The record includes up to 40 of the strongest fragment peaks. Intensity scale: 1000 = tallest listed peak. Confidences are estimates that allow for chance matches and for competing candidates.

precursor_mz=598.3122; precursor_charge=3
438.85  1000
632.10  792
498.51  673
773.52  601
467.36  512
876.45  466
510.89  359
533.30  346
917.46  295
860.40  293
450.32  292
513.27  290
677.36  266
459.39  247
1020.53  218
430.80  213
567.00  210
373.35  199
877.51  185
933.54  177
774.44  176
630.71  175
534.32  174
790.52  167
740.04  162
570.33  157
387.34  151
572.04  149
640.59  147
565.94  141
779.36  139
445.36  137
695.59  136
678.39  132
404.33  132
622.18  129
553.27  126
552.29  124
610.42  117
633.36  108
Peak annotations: y4 404.33, y5 533.30, y7 779.36, y8 876.45, y8++ 438.85, y9 933.54, y9++ 467.36, y10 1020.53, y10++ 510.89, b4 513.27, b5 610.42, b6++ 387.34, b7 860.40, b7++ 430.80, b8 917.46, b8++ 459.39, b11++ 630.71, b12++ 695.59, b14++ 773.52, b8-H2O++ 450.32, y8 M+1 877.51
Likeliest peptide: IRQDPYSGPFVEGVTK
Assignment confidence: almost certain
Chemical formula: C81H125N21O25 | Calculated mass: 1791.9155 Da | Intensity explained: 60% | Bonds covered: 9 of 15 | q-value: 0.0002 | Organism: Trypanosoma cruzi | Residues the ladder does not order: I1-D4, F10-V11, G13-V14, T15-K16

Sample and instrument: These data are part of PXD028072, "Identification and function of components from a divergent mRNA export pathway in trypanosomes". The material is from Trypanosoma cruzi Dm28c. The sample: strain: Dm28c; genotype: wild type. The digest was prepared with trypsin. Which instrument? LTQ Orbitrap XL ETD. The fragment scans are low resolution (about ±0.5 m/z).